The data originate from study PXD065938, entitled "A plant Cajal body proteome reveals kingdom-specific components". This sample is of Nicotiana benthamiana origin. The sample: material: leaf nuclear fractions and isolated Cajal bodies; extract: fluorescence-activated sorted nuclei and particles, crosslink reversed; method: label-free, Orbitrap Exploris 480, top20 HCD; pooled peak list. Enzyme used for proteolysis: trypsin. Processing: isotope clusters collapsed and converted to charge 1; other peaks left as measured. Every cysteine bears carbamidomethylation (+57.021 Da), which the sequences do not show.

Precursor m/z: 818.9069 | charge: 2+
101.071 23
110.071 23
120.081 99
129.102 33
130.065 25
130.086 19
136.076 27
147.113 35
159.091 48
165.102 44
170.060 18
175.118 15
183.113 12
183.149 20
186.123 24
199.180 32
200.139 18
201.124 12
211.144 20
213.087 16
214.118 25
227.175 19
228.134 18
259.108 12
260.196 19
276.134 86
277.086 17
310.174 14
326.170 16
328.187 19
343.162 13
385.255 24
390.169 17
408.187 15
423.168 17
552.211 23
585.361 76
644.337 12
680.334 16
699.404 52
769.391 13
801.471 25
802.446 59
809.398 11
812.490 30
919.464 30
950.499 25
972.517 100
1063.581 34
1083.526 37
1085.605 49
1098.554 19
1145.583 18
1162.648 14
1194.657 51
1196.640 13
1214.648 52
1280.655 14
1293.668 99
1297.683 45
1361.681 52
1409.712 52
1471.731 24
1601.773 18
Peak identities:
imm(Q) 101.071
imm(F) 120.081
y1-H2O 129.102
y1-NH3 130.086
y1 147.113
b2-NH3 259.108
y2 260.196
b2 276.134
int. PDL 326.170
int. M(+15.99)EL 390.169
b3 423.168
b4 552.211
y5 585.361
y6 699.404
y7 812.490
y8 972.517
y9 1085.605
y10-H2O 1196.640
y10 1214.648
y11-CH4SO 1297.683
y11 1361.681
y12-H2O 1471.731
Plausible peptides:
1. FQM(+15.99)ELCLNPDLIK: firm
Mods: oxidation on M3; Intensity explained: 46%; Cleavages seen: 9 of 12; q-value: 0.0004; Order taken from the database: F1-Q2, P9-L11